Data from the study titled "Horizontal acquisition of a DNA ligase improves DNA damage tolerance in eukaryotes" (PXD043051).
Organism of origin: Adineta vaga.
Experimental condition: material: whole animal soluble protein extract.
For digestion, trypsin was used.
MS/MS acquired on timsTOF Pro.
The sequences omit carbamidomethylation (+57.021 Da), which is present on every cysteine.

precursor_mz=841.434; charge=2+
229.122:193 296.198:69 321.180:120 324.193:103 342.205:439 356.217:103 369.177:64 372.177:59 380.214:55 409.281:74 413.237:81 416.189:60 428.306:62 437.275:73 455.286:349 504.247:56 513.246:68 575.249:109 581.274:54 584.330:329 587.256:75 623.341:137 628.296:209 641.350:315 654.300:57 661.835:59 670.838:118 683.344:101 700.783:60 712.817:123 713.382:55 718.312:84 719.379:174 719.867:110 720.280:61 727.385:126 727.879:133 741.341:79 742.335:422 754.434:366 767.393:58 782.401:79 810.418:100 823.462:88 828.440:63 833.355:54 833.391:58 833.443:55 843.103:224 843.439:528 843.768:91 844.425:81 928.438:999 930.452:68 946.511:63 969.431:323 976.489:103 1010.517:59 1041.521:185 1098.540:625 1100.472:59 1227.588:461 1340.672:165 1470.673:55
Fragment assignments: y3 +SSK (321.180), y6 +SGY (628.296), y7 +N (742.335), y9 +SV (928.438), y10 +I (1041.521), y11 +G (1098.540), y12 +E (1227.588), y13 +L (1340.672), y13^2+ (670.838), y14^2+ +I (727.385), b2 +EV (229.122), b3 +I (342.205), b4 +L (455.286), b5 +E (584.330), b6 +G (641.350), b7 +I (754.434), y13-H2O^2+ (661.835), b3-H2O (324.193), b4-H2O (437.275), b6-H2O (623.341), b8-H2O (823.462), internal ILE (356.217), internal ILEG (413.237)
Leading candidate: EVILEGISVNSGYSSK (prob. 0.99)
Formula: C73H120N18O27 | Explained intensity: 60% | Bonds covered: 9 of 15 | Neutral mass: 1680.853 Da | Order not fixed by the main ion series: E1-V2, S8-V9, S11-Y13, S14-K16